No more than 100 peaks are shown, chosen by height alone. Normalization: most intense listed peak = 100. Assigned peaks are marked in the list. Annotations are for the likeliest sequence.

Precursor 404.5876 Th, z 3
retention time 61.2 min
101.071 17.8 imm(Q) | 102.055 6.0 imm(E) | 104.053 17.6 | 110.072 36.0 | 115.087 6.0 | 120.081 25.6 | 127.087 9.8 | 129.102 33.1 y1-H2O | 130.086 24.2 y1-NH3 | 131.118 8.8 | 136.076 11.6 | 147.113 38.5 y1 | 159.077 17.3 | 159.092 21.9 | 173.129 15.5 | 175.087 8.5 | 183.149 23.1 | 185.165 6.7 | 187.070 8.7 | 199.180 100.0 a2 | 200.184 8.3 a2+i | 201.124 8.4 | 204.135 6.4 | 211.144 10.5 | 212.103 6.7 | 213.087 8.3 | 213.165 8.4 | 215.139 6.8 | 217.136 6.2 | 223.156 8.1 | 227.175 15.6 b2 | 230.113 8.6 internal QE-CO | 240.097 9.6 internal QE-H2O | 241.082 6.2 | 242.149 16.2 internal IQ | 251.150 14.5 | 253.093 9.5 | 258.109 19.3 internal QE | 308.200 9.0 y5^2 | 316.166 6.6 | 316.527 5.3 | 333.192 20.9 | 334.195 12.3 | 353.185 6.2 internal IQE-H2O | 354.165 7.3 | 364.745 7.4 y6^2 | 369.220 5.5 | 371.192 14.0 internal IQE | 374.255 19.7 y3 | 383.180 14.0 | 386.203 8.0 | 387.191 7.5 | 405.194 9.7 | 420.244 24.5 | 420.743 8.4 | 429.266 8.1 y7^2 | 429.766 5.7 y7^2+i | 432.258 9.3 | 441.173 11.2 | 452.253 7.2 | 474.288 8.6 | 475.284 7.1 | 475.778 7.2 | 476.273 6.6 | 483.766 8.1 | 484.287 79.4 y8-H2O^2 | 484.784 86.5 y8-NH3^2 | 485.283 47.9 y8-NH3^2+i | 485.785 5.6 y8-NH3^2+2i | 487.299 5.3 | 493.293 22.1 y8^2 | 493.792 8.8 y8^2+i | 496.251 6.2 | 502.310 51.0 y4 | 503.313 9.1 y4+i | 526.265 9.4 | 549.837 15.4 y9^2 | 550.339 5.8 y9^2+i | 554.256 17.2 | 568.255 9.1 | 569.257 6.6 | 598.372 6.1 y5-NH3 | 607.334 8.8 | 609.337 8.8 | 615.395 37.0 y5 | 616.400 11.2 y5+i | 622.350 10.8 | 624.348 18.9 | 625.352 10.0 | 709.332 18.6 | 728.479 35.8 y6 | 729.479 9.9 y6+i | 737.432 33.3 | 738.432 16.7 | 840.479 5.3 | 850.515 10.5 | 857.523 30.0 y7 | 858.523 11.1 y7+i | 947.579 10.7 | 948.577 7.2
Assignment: LIQELLQARK - 99%
Modifications: none | Monoisotopic mass: 1210.7398 Da | From protein: Calbindin (Calb1, P12658) | Species: Mus musculus | Order taken from the database: A8-R9

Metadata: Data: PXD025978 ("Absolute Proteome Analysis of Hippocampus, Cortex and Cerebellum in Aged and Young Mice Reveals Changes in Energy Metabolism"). Species sampled: Mus musculus. Sample conditions: strain: C57BL/10J; extract: SDS lysate, MED FASP LysC and trypsin digest. Protease used: trypsin. Run on Q Exactive HF, fragmented with HCD.